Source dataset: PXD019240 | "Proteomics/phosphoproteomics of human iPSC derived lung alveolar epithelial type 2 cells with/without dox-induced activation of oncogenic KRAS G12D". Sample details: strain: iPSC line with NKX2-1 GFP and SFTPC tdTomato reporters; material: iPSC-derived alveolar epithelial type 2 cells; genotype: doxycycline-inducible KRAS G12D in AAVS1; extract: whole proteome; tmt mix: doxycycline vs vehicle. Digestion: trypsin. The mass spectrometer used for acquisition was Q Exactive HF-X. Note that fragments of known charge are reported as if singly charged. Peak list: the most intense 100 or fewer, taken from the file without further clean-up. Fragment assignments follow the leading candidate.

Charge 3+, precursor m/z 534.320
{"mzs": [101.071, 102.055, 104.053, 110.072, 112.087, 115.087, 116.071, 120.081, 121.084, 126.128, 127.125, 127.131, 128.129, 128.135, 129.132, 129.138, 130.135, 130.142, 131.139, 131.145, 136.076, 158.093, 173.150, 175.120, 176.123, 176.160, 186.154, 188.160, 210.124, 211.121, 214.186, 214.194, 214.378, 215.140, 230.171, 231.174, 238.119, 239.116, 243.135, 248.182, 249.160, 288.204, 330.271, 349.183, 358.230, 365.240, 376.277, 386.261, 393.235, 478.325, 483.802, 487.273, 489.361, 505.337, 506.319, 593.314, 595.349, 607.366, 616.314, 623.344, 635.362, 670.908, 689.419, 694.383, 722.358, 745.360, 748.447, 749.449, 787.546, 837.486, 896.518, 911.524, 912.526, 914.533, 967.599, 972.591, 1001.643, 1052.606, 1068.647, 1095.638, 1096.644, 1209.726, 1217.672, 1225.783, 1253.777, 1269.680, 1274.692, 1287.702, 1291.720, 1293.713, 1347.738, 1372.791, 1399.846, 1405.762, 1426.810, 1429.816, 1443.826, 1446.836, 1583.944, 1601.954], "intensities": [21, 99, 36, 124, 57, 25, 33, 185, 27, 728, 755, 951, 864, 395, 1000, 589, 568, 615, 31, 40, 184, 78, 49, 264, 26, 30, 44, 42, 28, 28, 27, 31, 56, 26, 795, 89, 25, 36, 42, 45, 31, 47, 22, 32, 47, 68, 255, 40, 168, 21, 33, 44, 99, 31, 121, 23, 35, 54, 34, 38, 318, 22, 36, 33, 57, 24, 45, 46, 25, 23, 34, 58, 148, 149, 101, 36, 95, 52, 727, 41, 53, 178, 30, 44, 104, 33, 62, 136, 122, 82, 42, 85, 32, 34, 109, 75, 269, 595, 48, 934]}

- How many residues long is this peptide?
  9 amino acid residues.

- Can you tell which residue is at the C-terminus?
  Arginine, written R.

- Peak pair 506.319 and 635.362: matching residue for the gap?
  Difference 129.043, in line with glutamate (E) (residue mass 129.043).

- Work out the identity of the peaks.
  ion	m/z
imm. E	102.055
imm. R-NH3	112.087
imm. F	120.081
imm. F isotope	121.084
tag reporter	126.128
tag reporter	127.125
tag reporter	127.131
tag reporter	128.129
tag reporter	128.135
tag reporter	129.132
tag reporter	129.138
tag reporter	130.135
tag reporter	130.142
tag reporter	131.139
tag reporter	131.145
imm. Y	136.076
y1-NH3	158.093
y1	175.120
y1 isotope	176.123
cleaved tag	230.171
cleaved tag isotope	231.174
y3	349.183
a1	365.240
b1	393.235
a2	478.325
y6++	483.802
b2	506.319
a3	607.366
b3	635.362
y4-NH3	689.419
b4	748.447
y7	1095.638
y7 isotope	1096.644

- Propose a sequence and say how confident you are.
  [TMT6plex]-YIEIFK[TMT6plex]SSR - confident

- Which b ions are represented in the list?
  b1, b2, b3 and b4.

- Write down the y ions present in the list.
  y1, y3, y6 and y7.

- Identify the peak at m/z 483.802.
  The m/z 483.802 peak is y6++, meaning the last 6 residues (IFKSSR), charge 2+.